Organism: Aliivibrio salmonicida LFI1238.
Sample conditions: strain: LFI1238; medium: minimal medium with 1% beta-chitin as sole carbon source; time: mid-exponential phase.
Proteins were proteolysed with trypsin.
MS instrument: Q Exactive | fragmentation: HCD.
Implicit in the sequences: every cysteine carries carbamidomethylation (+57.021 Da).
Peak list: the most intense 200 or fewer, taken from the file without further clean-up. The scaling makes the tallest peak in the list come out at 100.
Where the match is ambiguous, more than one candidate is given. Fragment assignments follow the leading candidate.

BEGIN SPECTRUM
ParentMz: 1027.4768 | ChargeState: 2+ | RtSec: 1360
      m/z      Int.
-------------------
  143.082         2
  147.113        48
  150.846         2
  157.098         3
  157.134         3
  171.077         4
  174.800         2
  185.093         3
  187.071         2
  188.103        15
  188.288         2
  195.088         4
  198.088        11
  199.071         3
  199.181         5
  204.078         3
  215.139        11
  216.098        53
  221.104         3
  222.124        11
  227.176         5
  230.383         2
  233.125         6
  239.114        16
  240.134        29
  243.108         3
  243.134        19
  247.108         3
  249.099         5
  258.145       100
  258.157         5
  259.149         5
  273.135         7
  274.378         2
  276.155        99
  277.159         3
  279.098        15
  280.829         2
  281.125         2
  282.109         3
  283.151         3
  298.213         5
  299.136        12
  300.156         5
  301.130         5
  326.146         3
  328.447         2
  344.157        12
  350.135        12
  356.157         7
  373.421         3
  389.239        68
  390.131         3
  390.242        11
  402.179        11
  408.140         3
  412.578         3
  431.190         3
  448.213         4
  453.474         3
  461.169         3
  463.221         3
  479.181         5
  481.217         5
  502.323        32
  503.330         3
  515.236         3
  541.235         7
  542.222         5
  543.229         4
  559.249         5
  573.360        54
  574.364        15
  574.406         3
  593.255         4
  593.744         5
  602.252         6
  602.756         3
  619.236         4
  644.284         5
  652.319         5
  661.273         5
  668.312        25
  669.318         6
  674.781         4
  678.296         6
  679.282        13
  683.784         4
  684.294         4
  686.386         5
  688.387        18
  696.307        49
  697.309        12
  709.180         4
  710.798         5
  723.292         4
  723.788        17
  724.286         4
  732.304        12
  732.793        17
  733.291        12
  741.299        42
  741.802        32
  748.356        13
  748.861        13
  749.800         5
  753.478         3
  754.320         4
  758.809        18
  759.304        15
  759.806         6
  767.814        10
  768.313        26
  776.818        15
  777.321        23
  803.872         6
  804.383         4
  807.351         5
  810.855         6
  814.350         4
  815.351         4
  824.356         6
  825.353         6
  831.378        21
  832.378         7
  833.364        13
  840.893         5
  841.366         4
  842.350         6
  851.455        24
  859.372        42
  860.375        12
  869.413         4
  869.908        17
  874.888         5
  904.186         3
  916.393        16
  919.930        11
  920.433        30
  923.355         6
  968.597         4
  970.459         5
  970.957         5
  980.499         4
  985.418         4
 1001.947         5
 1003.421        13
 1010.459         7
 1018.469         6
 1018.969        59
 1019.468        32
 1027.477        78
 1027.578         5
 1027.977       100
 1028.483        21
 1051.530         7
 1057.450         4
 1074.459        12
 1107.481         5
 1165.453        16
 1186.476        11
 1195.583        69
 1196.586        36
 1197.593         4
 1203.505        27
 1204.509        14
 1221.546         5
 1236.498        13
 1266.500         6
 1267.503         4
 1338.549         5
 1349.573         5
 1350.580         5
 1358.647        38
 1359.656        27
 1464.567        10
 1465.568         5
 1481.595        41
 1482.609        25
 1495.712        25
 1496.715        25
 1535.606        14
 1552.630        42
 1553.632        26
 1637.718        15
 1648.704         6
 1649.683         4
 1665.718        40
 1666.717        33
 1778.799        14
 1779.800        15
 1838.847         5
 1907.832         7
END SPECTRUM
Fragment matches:
y1 +K	147.113
y2 +E	276.155
y3 +I	389.239
y4 +L	502.323
y5 +A	573.360
y6 +D	688.387
y7 +Y	851.455
y8 +E	980.499
y9 +A	1051.530
y11 +GS	1195.583
y12 +Y	1358.647
y13 +H	1495.712
y13²⁺	748.356
y15²⁺ +GQ	840.893
y16²⁺ +G	869.413
y17 +T	1838.847
y17²⁺	919.930
y18²⁺ +T	970.459
b2 +NT	216.098
b5 +TGG	431.190
b6 +Q	559.249
b7 +H	696.307
b8 +Y	859.372
b9 +G	916.393
b10 +S	1003.421
b11 +A	1074.459
b12 +E	1203.505
b12²⁺	602.252
b13²⁺ +Y	683.784
b14 +D	1481.595
b14²⁺	741.299
b15 +A	1552.630
b15²⁺	776.818
b16 +L	1665.718
b16²⁺	833.364
b17 +I	1778.799
b18 +E	1907.832
y2-H2O	258.145
y14-NH3²⁺	803.872
b2-H2O	198.088
b2-NH3	199.071
b3-H2O	299.136
b4-H2O	356.157
b6-H2O	541.235
b6-NH3	542.222
b7-H2O	678.296
b7-NH3	679.282
b8-H2O	841.366
b8-NH3	842.350
b10-H2O	985.418
b12-NH3	1186.476
b12-H2O²⁺	593.255
b12-NH3²⁺	593.744
b13-H2O²⁺	674.781
b14-NH3	1464.567
b14-NH3²⁺	732.793
b15-NH3	1535.606
b15-H2O²⁺	767.814
b15-NH3²⁺	768.313
b16-H2O²⁺	824.356
a2	188.103
a7	668.312
a8	831.378
a16	1637.718
p-H2O²⁺	1018.469
p-NH3²⁺	1018.969
p²⁺	1027.477
DA internal	187.071
LI-CO internal	199.181
IE-CO internal	215.139
LI internal	227.176
GGQ internal	243.108
IE internal	243.134
HY-CO internal	273.135
YD internal	279.098
ALI internal	298.213
DAL internal	300.156
HY internal	301.130
TGGQ internal	344.157
YDA internal	350.135
EYD-H2O internal	390.131
EYD internal	408.140
YDAL internal	463.221
AEYD internal	479.181
y2-H2O M+1	259.149
y2 M+1	277.159
y3 M+1	390.242
y4 M+1	503.330
b6-NH3 M+1	543.229
y5 M+1	574.364
b12²⁺ M+1	602.756
a7 M+1	669.318
b7 M+1	697.309
b14-NH3²⁺ M+1	733.291
b14²⁺ M+1	741.802
y13²⁺ M+1	748.861
b15²⁺ M+1	777.321
a8 M+1	832.378
b8 M+1	860.375
y18²⁺ M+1	970.957
p-NH3²⁺ M+1	1019.468
p²⁺ M+1	1027.977
p²⁺ M+2	1028.483
y11 M+1	1196.586
y11 M+2	1197.593
b12 M+1	1204.509
y12 M+1	1359.656
b14-NH3 M+1	1465.568
b14 M+1	1482.609
y13 M+1	1496.715
b15 M+1	1553.632
b16 M+1	1666.717
b17 M+1	1779.800
Call: NTTGGQHYGSAEYDALIEK, very high, 99%
Formula: C88H132N24O33
Calculated monoisotopic mass: 2052.9389 Da
Matched intensity: 82%
Bonds covered: 18 of 18
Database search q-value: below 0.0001
Source protein: Oligopeptide transport system permease protein B (oppA, B6EH49)
Taxon: Aliivibrio salmonicida
Residues whose order the peaks leave open: none